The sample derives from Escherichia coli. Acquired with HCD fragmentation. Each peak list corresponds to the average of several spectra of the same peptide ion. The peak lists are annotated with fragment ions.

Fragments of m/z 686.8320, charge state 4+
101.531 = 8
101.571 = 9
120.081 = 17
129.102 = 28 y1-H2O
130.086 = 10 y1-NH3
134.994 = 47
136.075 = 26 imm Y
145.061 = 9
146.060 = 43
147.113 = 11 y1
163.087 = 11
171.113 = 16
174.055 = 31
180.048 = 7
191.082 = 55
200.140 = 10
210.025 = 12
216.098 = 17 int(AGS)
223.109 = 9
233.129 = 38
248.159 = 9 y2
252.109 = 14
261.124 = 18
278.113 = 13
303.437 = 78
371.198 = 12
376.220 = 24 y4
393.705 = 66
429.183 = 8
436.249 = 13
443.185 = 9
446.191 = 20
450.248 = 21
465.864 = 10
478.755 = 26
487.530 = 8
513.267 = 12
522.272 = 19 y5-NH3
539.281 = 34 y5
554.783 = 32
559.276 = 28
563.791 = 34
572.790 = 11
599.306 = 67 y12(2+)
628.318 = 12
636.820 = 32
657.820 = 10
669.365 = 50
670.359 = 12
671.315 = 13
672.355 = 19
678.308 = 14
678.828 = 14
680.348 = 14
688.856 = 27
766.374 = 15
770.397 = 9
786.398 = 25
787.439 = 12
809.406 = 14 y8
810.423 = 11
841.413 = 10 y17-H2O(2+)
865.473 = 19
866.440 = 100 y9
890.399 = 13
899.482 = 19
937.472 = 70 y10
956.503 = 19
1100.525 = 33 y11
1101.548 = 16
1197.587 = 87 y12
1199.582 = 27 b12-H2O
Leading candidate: N(deam)HGHIIN(deam)IGSTAGSWPYAGGNVYGATK (90%)
Chemical formula: C122H178N34O39
Share of listed intensity explained: 34%
From protein: NADP-dependent 3-hydroxy acid dehydrogenase YdfG (ydfG, P39831)
Position in protein: 125-151
Residues whose order the peaks leave open: N1-W15, G20-V22, G24-A25